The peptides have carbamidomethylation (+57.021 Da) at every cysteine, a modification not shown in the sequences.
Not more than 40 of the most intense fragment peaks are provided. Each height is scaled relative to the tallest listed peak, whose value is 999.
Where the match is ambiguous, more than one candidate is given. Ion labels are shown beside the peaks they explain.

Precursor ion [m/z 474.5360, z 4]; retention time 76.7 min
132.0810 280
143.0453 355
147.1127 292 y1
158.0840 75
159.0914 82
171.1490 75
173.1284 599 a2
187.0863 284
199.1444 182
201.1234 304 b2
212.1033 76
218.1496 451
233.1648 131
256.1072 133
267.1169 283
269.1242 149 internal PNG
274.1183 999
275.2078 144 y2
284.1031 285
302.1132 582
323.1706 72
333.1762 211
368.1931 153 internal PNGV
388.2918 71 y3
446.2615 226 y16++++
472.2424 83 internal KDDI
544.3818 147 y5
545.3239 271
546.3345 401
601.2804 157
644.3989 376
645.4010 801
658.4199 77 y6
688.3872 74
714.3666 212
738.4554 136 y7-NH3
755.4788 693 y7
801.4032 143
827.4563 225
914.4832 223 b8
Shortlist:
- LSILEKDDILPNGVIKK 0.99
Formula: C86H151N21O26; Calculated mass: 1894.1139 Da; Precursor error: +0.5 ppm; Explained intensity: 31%; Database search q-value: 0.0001; Protein: Bifunctional DNA-directed RNA polymerase subunit beta-beta' (rpoBC, O25806); Position in protein: 1061-1077

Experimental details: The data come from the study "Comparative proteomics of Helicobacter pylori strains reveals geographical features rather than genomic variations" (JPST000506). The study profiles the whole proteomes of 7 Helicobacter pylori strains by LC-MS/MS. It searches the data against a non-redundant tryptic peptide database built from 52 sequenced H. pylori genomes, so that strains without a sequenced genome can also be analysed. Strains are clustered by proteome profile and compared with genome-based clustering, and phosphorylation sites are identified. Sample conditions: organism: Helicobacter pylori. The digest was prepared with trypsin.